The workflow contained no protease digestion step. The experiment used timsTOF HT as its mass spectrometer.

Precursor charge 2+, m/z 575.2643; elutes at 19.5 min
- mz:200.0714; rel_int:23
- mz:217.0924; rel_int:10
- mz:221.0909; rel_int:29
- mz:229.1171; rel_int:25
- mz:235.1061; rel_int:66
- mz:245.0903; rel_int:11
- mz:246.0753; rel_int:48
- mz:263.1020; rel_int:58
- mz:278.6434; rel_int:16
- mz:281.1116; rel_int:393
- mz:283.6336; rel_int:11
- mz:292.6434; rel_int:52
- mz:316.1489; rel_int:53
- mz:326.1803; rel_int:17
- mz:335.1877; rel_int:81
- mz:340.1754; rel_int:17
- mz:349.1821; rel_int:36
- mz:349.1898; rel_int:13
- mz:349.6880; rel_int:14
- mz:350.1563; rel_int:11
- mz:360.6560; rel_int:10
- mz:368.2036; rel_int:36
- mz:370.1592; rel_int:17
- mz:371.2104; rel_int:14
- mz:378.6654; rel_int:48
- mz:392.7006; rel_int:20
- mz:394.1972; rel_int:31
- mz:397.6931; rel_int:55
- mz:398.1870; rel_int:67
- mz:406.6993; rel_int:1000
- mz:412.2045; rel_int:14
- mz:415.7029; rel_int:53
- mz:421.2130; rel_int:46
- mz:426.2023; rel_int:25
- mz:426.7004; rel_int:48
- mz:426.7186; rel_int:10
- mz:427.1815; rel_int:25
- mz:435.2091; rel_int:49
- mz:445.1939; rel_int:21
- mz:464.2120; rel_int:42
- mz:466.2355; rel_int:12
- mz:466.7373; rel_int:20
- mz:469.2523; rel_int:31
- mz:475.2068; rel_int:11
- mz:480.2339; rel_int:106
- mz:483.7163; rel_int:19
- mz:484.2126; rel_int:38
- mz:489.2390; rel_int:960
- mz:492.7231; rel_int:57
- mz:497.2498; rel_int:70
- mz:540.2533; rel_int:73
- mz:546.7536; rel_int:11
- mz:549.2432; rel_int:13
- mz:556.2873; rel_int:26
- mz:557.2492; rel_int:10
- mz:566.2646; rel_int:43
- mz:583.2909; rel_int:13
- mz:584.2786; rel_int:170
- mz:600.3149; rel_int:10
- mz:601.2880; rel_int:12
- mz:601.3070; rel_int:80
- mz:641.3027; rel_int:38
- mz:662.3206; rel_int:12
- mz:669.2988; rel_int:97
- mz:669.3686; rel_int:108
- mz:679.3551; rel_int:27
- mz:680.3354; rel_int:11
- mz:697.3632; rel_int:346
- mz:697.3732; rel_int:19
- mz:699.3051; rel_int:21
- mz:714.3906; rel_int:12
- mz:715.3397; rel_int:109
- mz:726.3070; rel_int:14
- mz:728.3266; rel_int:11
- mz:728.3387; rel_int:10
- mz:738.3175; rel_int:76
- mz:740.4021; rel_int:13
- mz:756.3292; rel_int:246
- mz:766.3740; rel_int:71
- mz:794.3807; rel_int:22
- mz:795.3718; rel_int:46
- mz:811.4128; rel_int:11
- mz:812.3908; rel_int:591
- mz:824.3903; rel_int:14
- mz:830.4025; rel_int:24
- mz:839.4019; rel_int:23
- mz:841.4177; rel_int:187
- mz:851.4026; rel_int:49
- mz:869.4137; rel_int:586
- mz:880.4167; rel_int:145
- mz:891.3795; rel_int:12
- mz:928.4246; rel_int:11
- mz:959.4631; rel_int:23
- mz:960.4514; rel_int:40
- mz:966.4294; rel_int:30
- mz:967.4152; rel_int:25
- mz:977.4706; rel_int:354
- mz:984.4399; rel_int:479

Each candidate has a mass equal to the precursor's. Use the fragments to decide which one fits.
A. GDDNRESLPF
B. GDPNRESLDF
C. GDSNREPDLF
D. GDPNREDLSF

The answer is B. Matching b and y ions: 5 for A, 15 for B, 8 for C and 9 for D.

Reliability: 99%
Ions assigned: 229.1171: int(LD) | 263.1020: y2-18 | 281.1116: y2 | 316.1489: int(SLD) | 368.2036: int(PNR) | 378.6654: b7^2+ | 394.1972: y3 | 426.2023: b8-18^2+ | 426.7004: b8-17^2+ | 435.2091: b8^2+ | 445.1939: int(ESLD) | 480.2339: y8-18^2+ | 483.7163: b9-18^2+ | 484.2126: b9-17^2+ | 489.2390: y8^2+ | 492.7231: b9^2+ | 497.2498: int(PNRE) | 540.2533: b5 | 546.7536: y9^2+ | 584.2786: int(PNRES) | 641.3027: a6 | 669.2988: b6 | 697.3632: int(PNRESL) | 738.3175: b7-18 | 756.3292: b7 | 766.3740: y6 | 841.4177: a8 | 851.4026: b8-18 | 869.4137: b8 | 880.4167: y7 | 959.4631: y8-18 | 960.4514: y8-17 | 966.4294: b9-18 | 967.4152: b9-17 | 977.4706: y8 | 984.4399: b9